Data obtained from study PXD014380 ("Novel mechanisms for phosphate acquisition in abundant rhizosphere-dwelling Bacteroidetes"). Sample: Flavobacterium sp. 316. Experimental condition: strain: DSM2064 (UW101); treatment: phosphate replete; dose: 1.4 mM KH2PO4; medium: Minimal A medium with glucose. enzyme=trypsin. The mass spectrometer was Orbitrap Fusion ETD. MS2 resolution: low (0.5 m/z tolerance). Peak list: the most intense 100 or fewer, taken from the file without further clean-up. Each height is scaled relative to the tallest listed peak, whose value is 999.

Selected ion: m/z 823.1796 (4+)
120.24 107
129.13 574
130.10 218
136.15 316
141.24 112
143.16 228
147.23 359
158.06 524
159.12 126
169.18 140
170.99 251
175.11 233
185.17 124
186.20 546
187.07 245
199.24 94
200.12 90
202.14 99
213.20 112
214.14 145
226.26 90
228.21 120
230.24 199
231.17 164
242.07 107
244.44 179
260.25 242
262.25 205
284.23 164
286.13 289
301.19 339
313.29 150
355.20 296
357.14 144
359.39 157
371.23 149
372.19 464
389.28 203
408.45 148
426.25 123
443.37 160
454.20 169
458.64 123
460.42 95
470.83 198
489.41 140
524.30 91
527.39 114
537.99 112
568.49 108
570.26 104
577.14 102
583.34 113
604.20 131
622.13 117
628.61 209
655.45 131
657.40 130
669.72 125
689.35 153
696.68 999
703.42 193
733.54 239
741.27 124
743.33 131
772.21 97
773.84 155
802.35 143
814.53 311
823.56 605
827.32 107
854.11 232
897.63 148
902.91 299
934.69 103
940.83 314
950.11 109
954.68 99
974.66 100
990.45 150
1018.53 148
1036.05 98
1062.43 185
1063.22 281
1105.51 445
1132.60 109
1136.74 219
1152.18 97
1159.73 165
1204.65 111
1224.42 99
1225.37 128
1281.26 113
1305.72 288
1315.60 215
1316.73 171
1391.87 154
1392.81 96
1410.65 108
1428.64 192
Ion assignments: y1 +K 147.23, y2 +L 260.25, y8(2+) 470.83, y10 +PV 1136.74, y13 +PSA 1391.87, y21(2+) 1159.73, y26(2+) 1410.65, b2 +NA 186.20, b3 +D 301.19, b4 +A 372.19, y1-18 129.13, b4-17 355.20, a2 158.06, b14(2+) or y13(2+) 696.68, y17(2+) or b18(2+) 950.11, F immonium 120.24, Y immonium 136.15, y13 M+1 1392.81
Call: NADAVLFGAIGHPKYDNDPSAPVRPEQGLLK
Est. probability: 99%
Modified residues: none
Backbone bonds with an ion: 10 of 30
Observed mass: 3288.689 Da